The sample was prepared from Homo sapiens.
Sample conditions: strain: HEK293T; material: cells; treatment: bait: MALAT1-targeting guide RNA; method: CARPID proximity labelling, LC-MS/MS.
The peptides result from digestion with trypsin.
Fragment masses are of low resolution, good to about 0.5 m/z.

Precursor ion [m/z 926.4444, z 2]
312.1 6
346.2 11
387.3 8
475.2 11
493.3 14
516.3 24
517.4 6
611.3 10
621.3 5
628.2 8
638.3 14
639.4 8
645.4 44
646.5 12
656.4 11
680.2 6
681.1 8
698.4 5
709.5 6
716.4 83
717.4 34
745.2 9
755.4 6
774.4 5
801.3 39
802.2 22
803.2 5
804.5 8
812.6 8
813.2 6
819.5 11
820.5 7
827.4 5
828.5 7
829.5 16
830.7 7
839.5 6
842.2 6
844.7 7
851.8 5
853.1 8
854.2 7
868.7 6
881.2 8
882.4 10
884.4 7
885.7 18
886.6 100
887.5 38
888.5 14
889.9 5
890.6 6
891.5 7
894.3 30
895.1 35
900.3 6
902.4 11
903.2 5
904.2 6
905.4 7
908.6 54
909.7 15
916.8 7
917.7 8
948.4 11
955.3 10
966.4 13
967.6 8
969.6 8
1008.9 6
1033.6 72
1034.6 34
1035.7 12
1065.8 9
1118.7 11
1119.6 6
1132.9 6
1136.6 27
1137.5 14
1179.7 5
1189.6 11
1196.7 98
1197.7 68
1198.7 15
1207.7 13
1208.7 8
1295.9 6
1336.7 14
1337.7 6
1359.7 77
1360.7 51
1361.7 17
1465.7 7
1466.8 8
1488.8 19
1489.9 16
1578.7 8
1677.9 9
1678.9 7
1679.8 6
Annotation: 387.3 y3; 516.3 y4; 645.4 y5; 716.4 y6; 829.5 y7; 886.6 y8; 1033.6 y9; 1196.7 y10; 1359.7 y11; 1488.8 y12; 745.2 y12^2; 493.3 b4; 656.4 b5; 819.5 b6; 966.4 b7; 1136.6 b9; 1207.7 b10; 1336.7 b11; 1465.7 b12; 1578.7 b13; 1677.9 b14; 698.4 y6-18; 812.6 y7-17; 346.2 b3-18; 475.2 b4-18; 638.3 b5-18; 948.4 b7-18; 1189.6 b10-18; 801.3 y13^2 or b6-18; 917.7 precursor-18^2; 646.5 y5 13C; 717.4 y6 13C; 820.5 b6 13C; 830.7 y7 13C; 887.5 y8 13C; 967.6 b7 13C; 1034.6 y9 13C; 1137.5 b9 13C; 1197.7 y10 13C; 1208.7 b10 13C; 1337.7 b11 13C; 1360.7 y11 13C; 1466.8 b12 13C; 1489.9 y12 13C; 1678.9 b14 13C
Best match: YSLQ(+0.98)YYM(+15.99)GLAEELVR (very strong)
Modified residues: deamidation on Q4 and oxidation on M7 | Precursor mass error: -1.0 ppm | Matched intensity: 67% | Bonds covered: 12 of 14 | Protein's organism: Homo sapiens | Observed mass: 1850.874 Da